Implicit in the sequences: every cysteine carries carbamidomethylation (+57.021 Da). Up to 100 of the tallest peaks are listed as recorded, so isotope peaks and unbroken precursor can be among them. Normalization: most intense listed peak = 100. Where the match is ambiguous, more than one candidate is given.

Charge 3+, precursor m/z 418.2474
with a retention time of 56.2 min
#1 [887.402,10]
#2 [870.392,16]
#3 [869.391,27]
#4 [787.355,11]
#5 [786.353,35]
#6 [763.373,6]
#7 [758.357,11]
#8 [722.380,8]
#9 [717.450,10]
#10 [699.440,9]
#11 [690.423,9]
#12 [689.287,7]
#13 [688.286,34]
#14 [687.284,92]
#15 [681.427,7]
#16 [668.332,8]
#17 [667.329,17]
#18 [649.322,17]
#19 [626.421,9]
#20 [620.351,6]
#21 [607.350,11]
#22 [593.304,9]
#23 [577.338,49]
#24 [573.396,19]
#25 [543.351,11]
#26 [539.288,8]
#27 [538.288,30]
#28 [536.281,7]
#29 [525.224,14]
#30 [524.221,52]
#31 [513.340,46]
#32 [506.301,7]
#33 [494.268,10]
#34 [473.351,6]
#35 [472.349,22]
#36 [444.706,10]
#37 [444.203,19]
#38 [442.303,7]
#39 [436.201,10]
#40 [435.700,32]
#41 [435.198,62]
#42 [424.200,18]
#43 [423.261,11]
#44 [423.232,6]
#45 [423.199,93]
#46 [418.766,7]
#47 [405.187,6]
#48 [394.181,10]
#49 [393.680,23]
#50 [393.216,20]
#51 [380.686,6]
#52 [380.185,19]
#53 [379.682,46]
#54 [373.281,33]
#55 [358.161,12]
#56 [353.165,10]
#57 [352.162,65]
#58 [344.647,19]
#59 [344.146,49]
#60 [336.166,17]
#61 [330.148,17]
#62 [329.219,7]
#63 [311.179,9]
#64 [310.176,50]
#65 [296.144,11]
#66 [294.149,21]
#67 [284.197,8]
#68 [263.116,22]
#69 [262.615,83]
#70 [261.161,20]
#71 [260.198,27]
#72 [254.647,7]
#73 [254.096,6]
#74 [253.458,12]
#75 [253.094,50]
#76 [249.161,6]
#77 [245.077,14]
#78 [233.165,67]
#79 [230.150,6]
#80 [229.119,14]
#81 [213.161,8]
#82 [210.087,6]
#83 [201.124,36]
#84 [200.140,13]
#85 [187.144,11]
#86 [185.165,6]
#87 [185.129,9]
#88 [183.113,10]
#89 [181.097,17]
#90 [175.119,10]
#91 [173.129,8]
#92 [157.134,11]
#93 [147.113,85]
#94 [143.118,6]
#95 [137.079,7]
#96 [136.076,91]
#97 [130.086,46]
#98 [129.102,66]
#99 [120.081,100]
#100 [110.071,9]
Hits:
#1 DHVAIGSTVLLK, 99%
PTMs: none
Calculated mass: 1251.7187 Da
Matched intensity: 27%
Bonds covered: 10 of 11
Protein match: Transcription elongation factor GreA (greA, A0A857DDT4)
Residues: 84-95
Organism: Dehalobacter restrictus
Measured neutral mass: 1251.720 Da
Residues the ladder does not order: D1-H2
Annotation: y1 +K at 147.113; y2 +L at 260.198; y3 +L at 373.281; y3++ at 187.144; y4 +V at 472.349; y5 +T at 573.396; y7 +GS at 717.450; b2 +DH at 253.094; b3 +V at 352.162; b4 +A at 423.199; b5 +I at 536.281; b6 +G at 593.304; y1-H2O at 129.102; y1-NH3 at 130.086; y7-H2O at 699.440; b4-H2O at 405.187; b8-H2O at 763.373; internal VAI at 284.197; imm H at 110.071; b2 13C at 254.096; b3 13C at 353.165; b4 13C at 424.200; y4 13C at 473.351
Probably co-isolated: HRDDYVTLEDLYK (4+), giving y2 at 310.176; y3 at 423.261; b4 at 524.221; y4 at 538.288; y5 at 667.329; b5 at 687.284; b6 at 786.353; b7 at 887.402

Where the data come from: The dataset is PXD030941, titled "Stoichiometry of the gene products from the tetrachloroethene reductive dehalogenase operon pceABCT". Sample origin: Dehalobacter restrictus. The digesting enzyme was trypsin. Instrument used: Orbitrap Exploris 480. Fragmentation used: HCD.